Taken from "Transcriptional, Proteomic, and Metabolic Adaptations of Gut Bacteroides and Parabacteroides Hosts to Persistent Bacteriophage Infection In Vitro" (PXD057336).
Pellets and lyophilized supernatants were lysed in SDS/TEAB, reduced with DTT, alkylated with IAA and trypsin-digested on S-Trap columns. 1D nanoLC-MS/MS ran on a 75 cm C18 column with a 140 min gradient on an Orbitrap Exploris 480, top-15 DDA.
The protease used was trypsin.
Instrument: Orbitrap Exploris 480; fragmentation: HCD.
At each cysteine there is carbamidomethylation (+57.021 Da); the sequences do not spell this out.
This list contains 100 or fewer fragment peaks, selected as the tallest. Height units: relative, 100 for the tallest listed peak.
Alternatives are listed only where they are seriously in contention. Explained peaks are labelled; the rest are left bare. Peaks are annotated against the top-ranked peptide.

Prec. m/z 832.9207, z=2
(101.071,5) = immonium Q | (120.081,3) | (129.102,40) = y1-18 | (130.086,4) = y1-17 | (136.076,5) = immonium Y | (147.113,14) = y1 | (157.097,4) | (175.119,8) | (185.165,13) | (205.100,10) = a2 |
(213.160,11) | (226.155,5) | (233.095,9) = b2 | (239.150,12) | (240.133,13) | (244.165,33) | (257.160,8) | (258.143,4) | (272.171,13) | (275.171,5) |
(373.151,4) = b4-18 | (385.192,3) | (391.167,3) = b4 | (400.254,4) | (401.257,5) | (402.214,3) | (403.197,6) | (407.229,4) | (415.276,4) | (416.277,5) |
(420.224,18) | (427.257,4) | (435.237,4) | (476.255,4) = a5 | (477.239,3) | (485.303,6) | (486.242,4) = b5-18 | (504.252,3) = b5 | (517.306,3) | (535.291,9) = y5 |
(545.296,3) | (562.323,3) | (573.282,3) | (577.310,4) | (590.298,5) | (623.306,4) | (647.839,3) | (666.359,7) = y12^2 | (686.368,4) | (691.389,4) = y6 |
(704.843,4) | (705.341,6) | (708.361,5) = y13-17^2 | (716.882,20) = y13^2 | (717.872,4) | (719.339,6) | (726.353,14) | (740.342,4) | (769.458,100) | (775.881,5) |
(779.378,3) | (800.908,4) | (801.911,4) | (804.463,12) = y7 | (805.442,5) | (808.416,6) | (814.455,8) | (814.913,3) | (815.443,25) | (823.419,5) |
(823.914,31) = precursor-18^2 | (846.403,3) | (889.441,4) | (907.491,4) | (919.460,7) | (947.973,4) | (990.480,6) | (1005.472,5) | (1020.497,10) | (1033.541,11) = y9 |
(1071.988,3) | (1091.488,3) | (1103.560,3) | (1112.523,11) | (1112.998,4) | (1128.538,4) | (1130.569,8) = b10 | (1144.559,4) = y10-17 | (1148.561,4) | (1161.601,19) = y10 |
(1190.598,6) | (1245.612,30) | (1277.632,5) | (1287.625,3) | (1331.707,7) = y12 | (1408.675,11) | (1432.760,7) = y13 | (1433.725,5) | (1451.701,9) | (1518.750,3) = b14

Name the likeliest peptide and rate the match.
#1 TMTGIQNDLRPGYAK - 95%
Probably co-isolated: QKYPSATGIEWEQK/2 at m/z 832.92, with b2 257.160, y2 275.171, b3 420.224, y4 590.298, y5 719.339, y7 889.441, y10 1148.561, y11 1245.612, y12 1408.675